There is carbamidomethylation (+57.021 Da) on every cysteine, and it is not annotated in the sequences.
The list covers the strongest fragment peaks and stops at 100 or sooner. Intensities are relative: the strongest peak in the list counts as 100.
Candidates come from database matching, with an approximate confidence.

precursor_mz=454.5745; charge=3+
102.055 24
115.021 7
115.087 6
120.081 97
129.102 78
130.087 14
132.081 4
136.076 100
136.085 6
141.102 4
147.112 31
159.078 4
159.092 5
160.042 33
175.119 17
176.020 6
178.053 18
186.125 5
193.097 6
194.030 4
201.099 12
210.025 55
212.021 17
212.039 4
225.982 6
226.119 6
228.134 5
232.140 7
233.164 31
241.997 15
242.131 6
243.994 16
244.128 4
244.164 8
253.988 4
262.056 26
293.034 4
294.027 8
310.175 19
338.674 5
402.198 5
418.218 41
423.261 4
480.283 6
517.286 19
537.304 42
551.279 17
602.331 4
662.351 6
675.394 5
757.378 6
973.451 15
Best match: FIKSEGYGGLYK (confidence 99%)
Chemical formula: C65H96N14O18; Calculated monoisotopic mass: 1360.7027 Da; Precursor mass error: -0.8 ppm; Cleavages seen: 9 of 11; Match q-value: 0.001; Organism: Arabidopsis thaliana
Identified fragments:
136.08 → immonium Y
120.08 → immonium F
129.10 → y1-H2O
537.30 → y5
233.16 → a2
147.11 → y1
102.06 → immonium E
310.18 → y2
551.28 → y10++
973.45 → y9
130.09 → y1-NH3
480.28 → y4
662.35 → b6
757.38 → y7
402.20 → internal-KSEG
186.13 → b3-H2O++
228.13 → internal-GGL
423.26 → y3

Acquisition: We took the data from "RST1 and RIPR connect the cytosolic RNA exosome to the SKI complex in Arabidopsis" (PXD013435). organism=Arabidopsis thaliana. Flower buds lysed in Tris/NaCl/Triton buffer; anti-GFP (or anti-HA control) magnetic microbead IP on MACS columns; on-bead elution, trypsin digestion; nanoLC-MS/MS on EASY-nLC 1000 with Q Exactive Plus. The sample: strain: Col-0; material: flower buds. Proteins were digested with trypsin.